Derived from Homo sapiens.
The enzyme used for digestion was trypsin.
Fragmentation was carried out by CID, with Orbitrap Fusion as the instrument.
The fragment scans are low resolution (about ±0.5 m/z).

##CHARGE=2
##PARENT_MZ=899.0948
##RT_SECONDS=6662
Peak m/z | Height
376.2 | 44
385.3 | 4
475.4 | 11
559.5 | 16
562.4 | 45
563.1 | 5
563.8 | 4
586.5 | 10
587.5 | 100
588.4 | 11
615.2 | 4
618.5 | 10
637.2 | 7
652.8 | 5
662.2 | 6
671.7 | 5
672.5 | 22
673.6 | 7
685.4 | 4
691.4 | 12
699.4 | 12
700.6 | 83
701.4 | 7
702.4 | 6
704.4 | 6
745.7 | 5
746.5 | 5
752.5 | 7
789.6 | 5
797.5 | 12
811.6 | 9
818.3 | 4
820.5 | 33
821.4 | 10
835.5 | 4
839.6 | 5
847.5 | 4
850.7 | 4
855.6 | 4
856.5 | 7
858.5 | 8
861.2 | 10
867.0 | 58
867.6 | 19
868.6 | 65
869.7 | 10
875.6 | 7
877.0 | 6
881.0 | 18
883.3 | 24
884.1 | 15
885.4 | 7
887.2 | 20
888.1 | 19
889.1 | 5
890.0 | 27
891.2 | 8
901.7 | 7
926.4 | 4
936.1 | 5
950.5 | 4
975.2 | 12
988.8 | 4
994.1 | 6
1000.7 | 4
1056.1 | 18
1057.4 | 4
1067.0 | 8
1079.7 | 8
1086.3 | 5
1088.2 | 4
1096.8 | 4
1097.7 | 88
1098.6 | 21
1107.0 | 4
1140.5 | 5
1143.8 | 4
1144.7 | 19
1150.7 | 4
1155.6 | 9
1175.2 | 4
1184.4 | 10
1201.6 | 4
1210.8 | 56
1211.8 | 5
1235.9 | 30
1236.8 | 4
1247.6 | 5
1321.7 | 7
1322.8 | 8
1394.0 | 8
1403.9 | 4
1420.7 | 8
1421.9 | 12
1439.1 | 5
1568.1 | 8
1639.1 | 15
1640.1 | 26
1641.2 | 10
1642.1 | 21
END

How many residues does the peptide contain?
A total of 10 residues.

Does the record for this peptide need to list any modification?
Yes, the peptide carries a TMT 6/10/11-plex tag on the N-terminus, a TMT 6/10/11-plex tag on K1 and a TMT 6/10/11-plex tag on K10.

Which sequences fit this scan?
[TMT6plex]-K[TMT6plex]LPVPLESVK[TMT6plex] [firm]

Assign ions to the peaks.
mz,ion
376.2,y_1
475.4,y_2
559.5,a_1
562.4,y_3
587.5,b_1
588.4,b_1 13C
618.5,b_7^2+
672.5,a_2
691.4,y_4
700.6,b_2
701.4,b_2 13C
797.5,b_3
868.6,a_4
890.0,p-H2O^2+
901.7,y_6
1000.7,y_7
1079.7,y_8-H2O
1097.7,y_8
1098.6,y_8 13C
1210.8,y_9
1211.8,y_9 13C
1235.9,b_7
1236.8,b_7 13C
1322.8,b_8
1403.9,b_9-H2O
1421.9,b_9

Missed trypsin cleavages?
The enzyme failed to cut after K1, giving a count of 1.

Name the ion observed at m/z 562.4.
The ion at m/z 562.4 is y_3, corresponding to the last 3 residues (SVK), charge 1+.

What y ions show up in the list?
y1, y2, y3, y4, y6, y7, y8 and y9.